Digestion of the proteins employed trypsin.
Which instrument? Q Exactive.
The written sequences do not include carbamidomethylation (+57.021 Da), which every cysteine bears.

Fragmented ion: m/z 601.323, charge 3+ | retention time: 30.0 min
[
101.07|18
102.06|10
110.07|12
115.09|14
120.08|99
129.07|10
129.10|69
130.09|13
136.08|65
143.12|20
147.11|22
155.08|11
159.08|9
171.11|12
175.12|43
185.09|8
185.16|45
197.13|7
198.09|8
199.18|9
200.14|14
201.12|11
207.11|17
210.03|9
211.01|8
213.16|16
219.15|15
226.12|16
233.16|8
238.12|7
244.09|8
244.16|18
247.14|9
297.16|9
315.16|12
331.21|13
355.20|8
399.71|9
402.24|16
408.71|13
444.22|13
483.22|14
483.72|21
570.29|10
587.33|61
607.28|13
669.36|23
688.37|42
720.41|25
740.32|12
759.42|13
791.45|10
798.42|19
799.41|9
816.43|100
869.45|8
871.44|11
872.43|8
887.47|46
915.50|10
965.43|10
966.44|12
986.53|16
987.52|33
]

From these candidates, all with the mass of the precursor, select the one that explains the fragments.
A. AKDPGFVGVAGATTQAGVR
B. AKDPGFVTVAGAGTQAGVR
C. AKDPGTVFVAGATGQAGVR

Choice C (AKDPGTVFVAGATGQAGVR).

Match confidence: almost certain
Ion assignments:
101.07 Q immonium
120.08 F immonium
129.07 internal AG
143.12 internal VA-28
155.08 internal PG
159.08 internal GT
171.11 internal VA
175.12 y1
200.14 b2
201.12 internal TV
219.15 internal VF-28
226.12 b5-18^2
247.14 internal VF
297.16 b3-18
315.16 b3
331.21 y3
355.20 internal PGTV
399.71 b8-18^2
402.24 y4
408.71 b8^2
570.29 b6
587.33 y6
669.36 b7
688.37 y7
759.42 y8
798.42 b8-18
799.41 b8-17
816.43 b8
869.45 y10-18
887.47 y10
915.50 b9
986.53 b10